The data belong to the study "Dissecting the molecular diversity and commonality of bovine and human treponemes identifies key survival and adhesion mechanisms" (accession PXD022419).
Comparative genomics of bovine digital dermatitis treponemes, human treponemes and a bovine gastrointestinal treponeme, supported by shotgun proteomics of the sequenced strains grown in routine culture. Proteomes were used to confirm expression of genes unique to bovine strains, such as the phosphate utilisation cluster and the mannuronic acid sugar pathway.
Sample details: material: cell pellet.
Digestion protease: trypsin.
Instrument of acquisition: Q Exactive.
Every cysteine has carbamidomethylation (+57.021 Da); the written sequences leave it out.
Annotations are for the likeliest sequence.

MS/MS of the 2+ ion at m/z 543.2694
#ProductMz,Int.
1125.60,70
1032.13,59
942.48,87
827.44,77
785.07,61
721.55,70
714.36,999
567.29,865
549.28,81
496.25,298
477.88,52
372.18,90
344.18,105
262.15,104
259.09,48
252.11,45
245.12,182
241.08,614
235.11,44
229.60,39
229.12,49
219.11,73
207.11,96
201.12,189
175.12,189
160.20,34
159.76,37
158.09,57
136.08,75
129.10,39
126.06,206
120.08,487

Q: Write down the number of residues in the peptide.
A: Residues: 9.

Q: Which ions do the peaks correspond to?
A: 175.12 -> y1 | 262.15 -> y2 | 496.25 -> y4 | 567.29 -> y5 | 714.36 -> y6 | 827.44 -> y7 | 942.48 -> y8 | 259.09 -> b2 | 372.18 -> b3 | 158.09 -> y1-NH3 | 245.12 -> y2-NH3 | 549.28 -> y5-H2O | 241.08 -> b2-H2O | 344.18 -> a3 | 201.12 -> int(DL-CO) | 207.11 -> int(SF-CO) | 219.11 -> int(FA) | 229.12 -> int(DL) | 235.11 -> int(SF) | 120.08 -> imm F

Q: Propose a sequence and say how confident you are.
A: [+42.0106]-TDLFASFSR
How sure: 99%

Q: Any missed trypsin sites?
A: None.

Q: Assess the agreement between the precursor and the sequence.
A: A theoretical m/z of 543.2667 puts the error at +4.9 ppm.

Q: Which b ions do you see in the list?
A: b2 and b3.

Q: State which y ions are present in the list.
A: y1, y2, y4, y5, y6, y7 and y8.